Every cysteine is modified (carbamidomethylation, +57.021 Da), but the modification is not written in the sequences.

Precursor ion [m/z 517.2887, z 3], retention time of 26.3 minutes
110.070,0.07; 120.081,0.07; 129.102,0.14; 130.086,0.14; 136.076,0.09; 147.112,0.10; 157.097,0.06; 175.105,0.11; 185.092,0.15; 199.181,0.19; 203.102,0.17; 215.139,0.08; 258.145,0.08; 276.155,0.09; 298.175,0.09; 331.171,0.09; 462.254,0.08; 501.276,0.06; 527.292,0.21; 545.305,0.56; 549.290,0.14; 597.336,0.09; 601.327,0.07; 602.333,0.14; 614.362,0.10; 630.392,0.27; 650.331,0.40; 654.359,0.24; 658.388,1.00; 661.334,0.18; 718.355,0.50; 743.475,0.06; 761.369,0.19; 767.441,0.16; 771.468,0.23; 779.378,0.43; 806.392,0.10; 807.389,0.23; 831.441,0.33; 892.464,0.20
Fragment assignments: 120.081 b(2)-NH3^2; 129.102 y(1)-H2O; 130.086 y(1)-NH3; 147.112 y(1); 215.139 int. TL; 258.145 y(2)-H2O; 276.155 y(2); 462.254 y(4); 501.276 b(9)^2; 527.292 b(5)-H2O; 545.305 b(5); 549.290 y(5); 630.392 a(6); 650.331 y(6); 658.388 b(6); 743.475 a(7); 761.369 y(7)-H2O; 771.468 b(7); 779.378 y(7); 892.464 y(8)
Best match: RVTSTLLETSSVEK (confidence 99%)
Modified residues: none
Chemical formula: C65H116N18O25
Precursor error: +5.4 ppm
Intensity explained: 59%
From protein: Proteasome subunit alpha type (SMACR_01694, A0A8S9A458)
Protein positions: 53-66
Organism: Sordaria macrospora
Stretches of unproven order: R1-T5, S11-V12

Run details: Species: Sordaria macrospora. Conditions of this sample: strain: R19027 (wild type); genotype: wild type; genome: PRJNA391581; material: mycelium; time: 7 days; medium: BMM liquid medium; method: trypsin digestion, pH 8. Digestion protease: trypsin.